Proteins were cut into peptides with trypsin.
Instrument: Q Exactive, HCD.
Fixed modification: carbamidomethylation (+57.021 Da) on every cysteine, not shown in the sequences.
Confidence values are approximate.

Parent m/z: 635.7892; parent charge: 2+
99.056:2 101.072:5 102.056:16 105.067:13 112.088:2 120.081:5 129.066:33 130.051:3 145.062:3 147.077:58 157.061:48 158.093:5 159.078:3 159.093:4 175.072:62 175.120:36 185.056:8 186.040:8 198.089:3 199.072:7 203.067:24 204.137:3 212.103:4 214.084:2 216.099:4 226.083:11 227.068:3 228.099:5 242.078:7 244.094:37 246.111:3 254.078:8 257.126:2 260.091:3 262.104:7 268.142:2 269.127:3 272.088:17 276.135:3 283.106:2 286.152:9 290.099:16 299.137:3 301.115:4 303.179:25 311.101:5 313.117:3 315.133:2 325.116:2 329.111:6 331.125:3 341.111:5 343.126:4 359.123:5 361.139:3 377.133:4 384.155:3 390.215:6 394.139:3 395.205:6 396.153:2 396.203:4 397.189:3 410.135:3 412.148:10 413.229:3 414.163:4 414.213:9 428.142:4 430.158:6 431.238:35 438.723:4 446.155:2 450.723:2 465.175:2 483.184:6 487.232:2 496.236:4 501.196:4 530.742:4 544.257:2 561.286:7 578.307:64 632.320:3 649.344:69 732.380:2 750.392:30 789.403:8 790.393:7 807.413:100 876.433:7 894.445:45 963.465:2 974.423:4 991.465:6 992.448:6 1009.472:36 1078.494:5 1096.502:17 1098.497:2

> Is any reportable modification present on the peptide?
Yes. The peptide carries the following: deamidation on N4.

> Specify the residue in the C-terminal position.
R, that is, arginine.

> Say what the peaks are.
y1 +R	175.120
y2 +Q	303.179
y3 +Q	431.238
y4 +F	578.307
y5 +A	649.344
y6 +T	750.392
y7 +G	807.413
y8 +S	894.445
y9 +N[+0.9840]	1009.472
y10 +S	1096.502
b2 +SS	175.072
b3 +S	262.104
b4 +N[+0.9840]	377.133
y1-17	158.093
y2-17	286.152
y3-18	413.229
y3-17	414.213
y4-17	561.286
y5-17	632.320
y6-18	732.380
y7-18	789.403
y7-17	790.393
y7-18^2	395.205
y8-18	876.433
y8-18^2	438.723
y9-18	991.465
y9-17	992.448
y9-18^2	496.236
y10-18	1078.494
b2-18	157.061
b3-18	244.094
b4-18	359.123
b5-18	446.155
a2	147.077
int(SG)	145.062
int(GT)	159.078
int(SN[+0.9840]-18)	185.056
int(SN[+0.9840])	203.067
int(SGT-18)	228.099
int(N[+0.9840]SG-18)	242.078
int(SGT)	246.111
int(QQ)	257.126
int(N[+0.9840]SG)	260.091
int(SSN[+0.9840]-18)	272.088
int(FQ)	276.135
int(SSN[+0.9840])	290.099
int(N[+0.9840]SGT)	361.139
immonium Q	101.072
immonium R-17	112.088
immonium F	120.081

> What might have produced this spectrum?
- SSSN[+0.9840]SGTAFQQR	99%

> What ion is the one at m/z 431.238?
m/z 431.238 is y3: the last 3 residues (QQR), charge 1+.

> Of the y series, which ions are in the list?
y1, y2, y3, y4, y5, y6, y7, y8, y9 and y10.

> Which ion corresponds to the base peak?
At m/z 807.413 the ion is y7, which denotes the last 7 residues (GTAFQQR), charge 1+.

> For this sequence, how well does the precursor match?
Referenced to the computed m/z of 635.7866, the error is +4.2 ppm.